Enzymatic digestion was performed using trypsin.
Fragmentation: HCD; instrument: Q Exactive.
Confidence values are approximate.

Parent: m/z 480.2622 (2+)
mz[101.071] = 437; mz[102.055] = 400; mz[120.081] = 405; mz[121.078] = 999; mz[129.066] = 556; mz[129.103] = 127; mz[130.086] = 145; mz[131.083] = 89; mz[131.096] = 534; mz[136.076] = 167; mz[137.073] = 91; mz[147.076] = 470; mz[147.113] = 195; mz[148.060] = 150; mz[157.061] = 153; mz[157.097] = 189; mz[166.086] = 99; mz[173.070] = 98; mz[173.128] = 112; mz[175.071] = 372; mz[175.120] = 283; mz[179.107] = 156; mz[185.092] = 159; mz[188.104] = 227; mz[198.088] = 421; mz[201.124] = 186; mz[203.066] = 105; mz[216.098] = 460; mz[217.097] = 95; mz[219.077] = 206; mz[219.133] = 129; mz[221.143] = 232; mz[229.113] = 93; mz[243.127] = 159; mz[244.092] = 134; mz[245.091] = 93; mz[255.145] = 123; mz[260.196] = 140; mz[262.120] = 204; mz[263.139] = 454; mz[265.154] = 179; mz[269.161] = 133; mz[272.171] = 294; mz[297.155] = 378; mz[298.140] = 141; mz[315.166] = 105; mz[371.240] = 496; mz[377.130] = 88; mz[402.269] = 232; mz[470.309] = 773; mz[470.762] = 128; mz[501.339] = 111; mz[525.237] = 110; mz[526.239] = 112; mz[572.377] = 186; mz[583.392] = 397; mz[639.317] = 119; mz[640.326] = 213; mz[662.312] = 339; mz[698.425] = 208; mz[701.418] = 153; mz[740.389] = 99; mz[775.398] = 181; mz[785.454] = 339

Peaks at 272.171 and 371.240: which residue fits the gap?
The match is valine (V): gap 99.069, residue mass 99.068.

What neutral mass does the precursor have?
Applying (m/z − 1.00728) × 2 yields 958.510 Da.

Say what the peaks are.
175.12 (y1 +R) | 272.17 (y2 +P) | 371.24 (y3 +V) | 470.31 (y4 +V) | 583.39 (y5 +L) | 698.43 (y6 +D) | 785.45 (y7 +S) | 175.07 (b2 +SS) | 377.13 (b4 +SD) | 255.15 (y2-NH3) | 157.06 (b2-H2O) | 244.09 (b3-H2O) | 147.08 (a2)

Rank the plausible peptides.
SSSDLVVPR (99%)